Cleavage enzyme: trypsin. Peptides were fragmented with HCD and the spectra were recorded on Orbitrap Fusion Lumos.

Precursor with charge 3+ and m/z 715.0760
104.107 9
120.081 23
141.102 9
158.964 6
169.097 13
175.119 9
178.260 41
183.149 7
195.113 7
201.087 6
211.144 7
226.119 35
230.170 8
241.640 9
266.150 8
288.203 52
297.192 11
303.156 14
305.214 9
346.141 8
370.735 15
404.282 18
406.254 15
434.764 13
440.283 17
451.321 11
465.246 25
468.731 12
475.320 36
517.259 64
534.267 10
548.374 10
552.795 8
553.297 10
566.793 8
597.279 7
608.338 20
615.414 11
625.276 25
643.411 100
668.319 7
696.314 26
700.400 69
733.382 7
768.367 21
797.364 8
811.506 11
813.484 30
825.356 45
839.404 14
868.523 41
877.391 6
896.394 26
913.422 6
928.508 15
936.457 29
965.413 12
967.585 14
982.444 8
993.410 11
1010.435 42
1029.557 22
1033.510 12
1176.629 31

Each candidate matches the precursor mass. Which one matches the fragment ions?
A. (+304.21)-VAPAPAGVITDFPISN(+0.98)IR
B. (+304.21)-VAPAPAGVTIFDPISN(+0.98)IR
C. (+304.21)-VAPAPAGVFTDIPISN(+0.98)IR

Answer C: (+304.21)-VAPAPAGVFTDIPISN(+0.98)IR. b and y ions matched: 10 for A, 10 for B and 13 for C.

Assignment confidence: confident, 98%
Fragment ions: y1 175.12, y2 288.20, y6 700.40, y7 813.48, y8 928.51, y9 1029.56, y10 1176.63, b1 404.28, b2 475.32, b4 643.41, b6 811.51, b7 868.52, b8 967.59, a4 615.41, internal PAG 226.12, internal PAP 266.15, F immonium 120.08, cleaved tag 305.21